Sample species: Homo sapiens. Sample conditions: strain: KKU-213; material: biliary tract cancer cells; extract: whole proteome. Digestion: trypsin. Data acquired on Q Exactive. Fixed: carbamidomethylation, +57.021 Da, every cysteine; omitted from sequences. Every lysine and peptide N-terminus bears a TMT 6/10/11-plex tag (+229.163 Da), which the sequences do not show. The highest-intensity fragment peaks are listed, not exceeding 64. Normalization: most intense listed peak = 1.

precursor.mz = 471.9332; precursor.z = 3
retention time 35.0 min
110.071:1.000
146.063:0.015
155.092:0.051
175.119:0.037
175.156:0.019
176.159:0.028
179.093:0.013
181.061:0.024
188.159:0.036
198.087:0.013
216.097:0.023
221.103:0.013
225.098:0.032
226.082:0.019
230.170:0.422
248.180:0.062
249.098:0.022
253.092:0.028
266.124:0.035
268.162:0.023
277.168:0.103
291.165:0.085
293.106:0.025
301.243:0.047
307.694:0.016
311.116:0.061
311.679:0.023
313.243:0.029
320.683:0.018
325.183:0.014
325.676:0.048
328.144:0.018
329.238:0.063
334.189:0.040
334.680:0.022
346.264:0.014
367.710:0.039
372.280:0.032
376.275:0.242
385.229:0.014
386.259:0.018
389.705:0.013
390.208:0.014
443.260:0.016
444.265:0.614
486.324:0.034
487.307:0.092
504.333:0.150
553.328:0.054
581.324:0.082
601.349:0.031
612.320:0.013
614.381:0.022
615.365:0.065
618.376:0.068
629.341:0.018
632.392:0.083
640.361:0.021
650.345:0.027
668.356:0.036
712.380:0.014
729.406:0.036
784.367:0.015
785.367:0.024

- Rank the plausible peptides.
  VDHSQNQK - 0.99

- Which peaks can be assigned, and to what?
  110.071 -> imm(H), 198.087 -> int SQ-18, 216.097 -> int SQ, 225.098 -> int HS, 230.170 -> intact tag, 253.092 -> int DH, 291.165 -> b3^2+, 301.243 -> a1, 325.676 -> b4-18^2+, 329.238 -> b1, 334.680 -> b4^2+, 376.275 -> y1, 389.705 -> b5-18^2+, 444.265 -> b2, 486.324 -> y2-18, 487.307 -> y2-17, 504.333 -> y2, 553.328 -> a3, 581.324 -> b3, 601.349 -> y3-17, 618.376 -> y3, 640.361 -> a4, 650.345 -> b4-18, 668.356 -> b4, 729.406 -> y4-17

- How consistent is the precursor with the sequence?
  The theoretical value, m/z 471.9332, yields a relative error of 0.0 ppm.